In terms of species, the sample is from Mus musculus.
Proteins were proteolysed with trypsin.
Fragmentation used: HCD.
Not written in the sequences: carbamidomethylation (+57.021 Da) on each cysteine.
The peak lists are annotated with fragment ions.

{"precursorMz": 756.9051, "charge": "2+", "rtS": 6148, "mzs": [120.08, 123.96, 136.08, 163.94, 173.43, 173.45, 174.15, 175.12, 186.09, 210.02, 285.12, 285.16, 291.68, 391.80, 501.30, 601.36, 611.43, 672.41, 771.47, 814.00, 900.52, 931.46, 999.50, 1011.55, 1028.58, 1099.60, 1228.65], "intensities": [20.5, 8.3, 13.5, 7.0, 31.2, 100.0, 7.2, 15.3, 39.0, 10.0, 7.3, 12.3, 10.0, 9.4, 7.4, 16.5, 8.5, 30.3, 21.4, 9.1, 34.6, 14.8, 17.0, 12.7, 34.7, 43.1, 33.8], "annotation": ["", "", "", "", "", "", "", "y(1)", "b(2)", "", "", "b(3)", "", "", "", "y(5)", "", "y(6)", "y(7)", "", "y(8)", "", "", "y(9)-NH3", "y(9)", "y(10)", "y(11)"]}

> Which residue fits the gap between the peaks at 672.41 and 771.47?
A gap of 99.06 fits valine (V), residue mass 99.07.

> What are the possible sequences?
ANVEAQEVALLAER
Est. probability: 99%

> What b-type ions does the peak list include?
b2 and b3.

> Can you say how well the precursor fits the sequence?
Using the theoretical m/z of 756.9045, one obtains an error of +0.8 ppm.

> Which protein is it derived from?
Coiled-coil domain-containing protein 88B (Ccdc88b, Q4QRL3), residues 1133 to 1146.